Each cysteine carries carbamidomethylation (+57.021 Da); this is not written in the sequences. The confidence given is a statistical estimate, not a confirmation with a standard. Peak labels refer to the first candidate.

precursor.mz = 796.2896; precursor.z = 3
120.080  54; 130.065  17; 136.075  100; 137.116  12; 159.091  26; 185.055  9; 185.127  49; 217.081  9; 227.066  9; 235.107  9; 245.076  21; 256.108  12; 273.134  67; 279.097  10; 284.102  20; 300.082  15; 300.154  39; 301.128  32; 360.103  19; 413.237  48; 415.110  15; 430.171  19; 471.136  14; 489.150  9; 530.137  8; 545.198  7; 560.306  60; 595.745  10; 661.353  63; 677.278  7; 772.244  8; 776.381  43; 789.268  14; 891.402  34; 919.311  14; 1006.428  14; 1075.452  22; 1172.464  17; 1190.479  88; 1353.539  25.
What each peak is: 120.08 is immonium F, 136.08 is immonium Y, 159.09 is immonium W, 185.13 is y1, 217.08 is internal DT, 227.07 is internal ED-H2O, 245.08 is internal ED, 273.13 is a2, 279.10 is internal YD, 284.10 is b2-NH3, 300.15 is y2, 301.13 is b2, 360.10 is internal DED, 413.24 is y3, 430.17 is b3, 489.15 is internal EDED, 545.20 is b4, 560.31 is y4, 595.75 is y10-H3PO4++, 661.35 is y5, 677.28 is y11-H3PO4++, 772.24 is b6-NH3, 776.38 is y6, 789.27 is b6, 891.40 is y7, 919.31 is b7-NH3, 1006.43 is y8, 1075.45 is y9-H3PO4, 1190.48 is y10-H3PO4, 1353.54 is y11-H3PO4
Interpretation: NWEDEDFYDS[Phospho]DDDTFLDR[Label:13C(6)15N(4)] (confidence 0.99)
Formula: C93[13C]6H130N19[15N]4O44P; Calculated monoisotopic mass: 2385.8462 Da; Explained intensity: 88%; Source protein: Kanadaptin (SLC4A1AP, Q9BWU0); Protein's organism: Homo sapiens; Residues whose order the peaks leave open: N1-W2, E5-D6, F7-S10

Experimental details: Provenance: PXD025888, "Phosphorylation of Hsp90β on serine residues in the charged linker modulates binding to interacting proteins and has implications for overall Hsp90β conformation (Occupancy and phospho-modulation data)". The analysed material came from Homo sapiens. Run on Orbitrap Fusion.